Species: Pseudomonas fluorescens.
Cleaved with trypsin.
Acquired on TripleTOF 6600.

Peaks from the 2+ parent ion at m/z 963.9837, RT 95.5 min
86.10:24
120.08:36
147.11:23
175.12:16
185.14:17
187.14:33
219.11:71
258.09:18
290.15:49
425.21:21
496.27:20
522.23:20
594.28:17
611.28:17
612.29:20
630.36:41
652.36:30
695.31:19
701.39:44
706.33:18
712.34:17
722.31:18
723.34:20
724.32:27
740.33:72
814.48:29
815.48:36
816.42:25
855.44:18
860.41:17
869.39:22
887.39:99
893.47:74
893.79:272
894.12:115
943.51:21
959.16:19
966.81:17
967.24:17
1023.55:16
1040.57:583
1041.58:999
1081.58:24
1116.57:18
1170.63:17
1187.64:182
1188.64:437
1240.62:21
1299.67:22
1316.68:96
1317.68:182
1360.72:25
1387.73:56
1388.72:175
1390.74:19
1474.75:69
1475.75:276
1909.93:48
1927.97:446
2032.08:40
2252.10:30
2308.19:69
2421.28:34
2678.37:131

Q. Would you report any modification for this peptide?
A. No, there is none to report.

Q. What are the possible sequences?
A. FAAYSAEFPELANELVR
Conf.: confident, 99%

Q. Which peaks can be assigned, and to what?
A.
y9 1040.57
y10 1187.64
b8 887.39
y11 1316.68
b7 740.33
b2 219.11
y13 1474.75
y12 1387.73
b3 290.15
y6 701.39
y5 630.36
Imm-F 120.08
y7 814.48
Imm-L/I 86.10
y11-17 1299.67
b8-18 869.39
y8 943.51
b5-18 522.23
b7-18 722.31
y10-17 1170.63
b6 611.28
y1 175.12
y9-17 1023.55

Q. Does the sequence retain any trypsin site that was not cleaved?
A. None present.

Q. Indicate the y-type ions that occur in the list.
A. y1, y5, y6, y7, y8, y9, y10, y11, y12 and y13.

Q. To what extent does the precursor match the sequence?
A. That is an error of +0.3 ppm, since the calculated m/z is 963.9834.